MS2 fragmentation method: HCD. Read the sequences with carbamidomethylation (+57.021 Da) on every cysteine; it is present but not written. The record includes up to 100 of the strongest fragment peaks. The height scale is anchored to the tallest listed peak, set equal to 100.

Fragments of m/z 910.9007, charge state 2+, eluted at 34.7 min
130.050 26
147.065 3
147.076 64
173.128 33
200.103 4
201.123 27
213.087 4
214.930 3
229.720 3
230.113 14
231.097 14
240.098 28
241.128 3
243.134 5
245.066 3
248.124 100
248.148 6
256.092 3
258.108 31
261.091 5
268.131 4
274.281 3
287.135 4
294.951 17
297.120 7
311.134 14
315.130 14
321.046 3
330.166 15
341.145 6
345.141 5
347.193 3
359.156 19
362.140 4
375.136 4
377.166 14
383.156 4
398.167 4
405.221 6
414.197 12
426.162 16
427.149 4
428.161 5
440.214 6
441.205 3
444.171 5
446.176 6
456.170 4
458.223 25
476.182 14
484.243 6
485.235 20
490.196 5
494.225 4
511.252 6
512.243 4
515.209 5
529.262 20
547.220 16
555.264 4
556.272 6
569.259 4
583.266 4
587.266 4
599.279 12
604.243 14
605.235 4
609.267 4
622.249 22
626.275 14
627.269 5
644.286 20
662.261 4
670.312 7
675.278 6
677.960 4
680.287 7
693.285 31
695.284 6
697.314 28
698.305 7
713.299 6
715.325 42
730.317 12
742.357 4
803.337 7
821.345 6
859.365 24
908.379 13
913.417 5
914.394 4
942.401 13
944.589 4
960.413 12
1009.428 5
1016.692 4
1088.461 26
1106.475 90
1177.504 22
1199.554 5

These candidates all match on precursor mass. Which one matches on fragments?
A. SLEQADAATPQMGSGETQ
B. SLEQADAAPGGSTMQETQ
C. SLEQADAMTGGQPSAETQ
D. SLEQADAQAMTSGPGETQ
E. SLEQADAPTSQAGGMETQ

It is E, SLEQADAPTSQAGGMETQ. Matched b and y ions by option: 11 for A, 11 for B, 11 for C, 11 for D and 18 for E.

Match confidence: confident, 99%
Fragment matches: 248.124 [y2], 1106.475 [y11], 147.076 [y1], 715.325 [b7], 173.128 [a2], 693.285 [y7], 258.108 [int(EQ)], 697.314 [b7-H2O], 240.098 [int(EQ-H2O)], 201.123 [b2], 130.050 [y1-NH3], 1088.461 [y11-H2O], 458.223 [b4], 622.249 [y6], 1177.504 [y12], 485.235 [int(PTSQA)], 644.286 [b6], 529.262 [b5], 359.156 [y3-H2O], 547.220 [y5-H2O], 330.166 [b3], 315.130 [int(QAD)], 230.113 [y2-H2O], 604.243 [y6-H2O], 626.275 [b6-H2O], 231.097 [y2-NH3], 377.166 [y3], 908.379 [y9], 414.197 [int(PTSQ)], 803.337 [y8-H2O], 698.305 [b7-NH3], 675.278 [y7-H2O], 440.214 [b4-H2O], 821.345 [y8], 511.252 [b5-H2O], 913.417 [b9], 243.134 [int(LE)], 261.091 [int(ME)], 444.171 [int(EQAD)], 1199.554 [b12], 1009.428 [y10], 490.196 [y4-H2O], 362.140 [int(MET)], 287.135 [int(SQA)], 200.103 [int(QA)]